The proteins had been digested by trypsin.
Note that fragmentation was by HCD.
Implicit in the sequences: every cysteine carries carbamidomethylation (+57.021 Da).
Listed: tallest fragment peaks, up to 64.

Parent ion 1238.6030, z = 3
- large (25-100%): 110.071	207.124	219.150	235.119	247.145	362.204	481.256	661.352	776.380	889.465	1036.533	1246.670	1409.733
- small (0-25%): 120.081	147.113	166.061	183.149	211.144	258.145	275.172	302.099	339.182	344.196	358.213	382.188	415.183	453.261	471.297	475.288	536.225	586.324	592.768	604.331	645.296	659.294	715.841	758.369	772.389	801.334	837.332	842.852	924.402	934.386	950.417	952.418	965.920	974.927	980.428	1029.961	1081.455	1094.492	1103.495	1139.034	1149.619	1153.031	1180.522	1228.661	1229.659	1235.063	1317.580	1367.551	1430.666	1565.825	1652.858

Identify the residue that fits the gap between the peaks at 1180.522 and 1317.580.
The gap comes to 137.058. The residue that fits is histidine (H), residue mass 137.059.

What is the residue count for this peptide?
Length: 33 residues.

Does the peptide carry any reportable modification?
Yes - deamidation on N27.

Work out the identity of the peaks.
m/z 147.113: y1 +K
m/z 275.172: y2 +Q
m/z 362.204: y3 +S
m/z 475.288: y4 +L
m/z 604.331: y5 +E
m/z 661.352: y6 +G
m/z 776.380: y7 +N[Deamidated]
m/z 889.465: y8 +L
m/z 1036.533: y9 +F
m/z 1149.619: y10 +I
m/z 1246.670: y11 +P
m/z 1409.733: y12 +Y
m/z 1565.825: y14 +GV
m/z 1652.858: y15 +S
m/z 247.145: b2 +VF
m/z 344.196: b3 +P
m/z 481.256: b4 +H
m/z 1180.522: b10
m/z 1317.580: b11 +H
m/z 659.294: b11++
m/z 1430.666: b12 +L
m/z 715.841: b12++
m/z 924.402: b16++
m/z 974.927: b17++ +T
m/z 1103.495: b20++ +LSG
m/z 1153.031: b21++ +V
m/z 258.145: y2-NH3
m/z 586.324: y5-H2O
m/z 758.369: y7-H2O
m/z 1228.661: y11-H2O
m/z 965.920: b17-H2O++
m/z 1094.492: b20-H2O++
m/z 219.150: a2
m/z 453.261: a4
m/z 183.149: int. PI-CO
m/z 207.124: int. PH-CO
m/z 211.144: int. PI
m/z 235.119: int. PH
m/z 302.099: int. N[Deamidated]GE
m/z 358.213: int. PIF
m/z 382.188: int. FPH
m/z 415.183: int. LN[Deamidated]GE
m/z 471.297: int. PIFL
m/z 110.071: immonium H
m/z 120.081: immonium F
m/z 1229.659: y11-H2O isotope

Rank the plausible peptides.
VFPHPQDCAQHLMNGDTLSGVYPIFLN[Deamidated]GELSQK
Est. probability: 99%

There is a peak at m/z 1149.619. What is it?
Ion y10 is the peak at m/z 1149.619: the last 10 residues (IFLNGELSQK), charge 1+.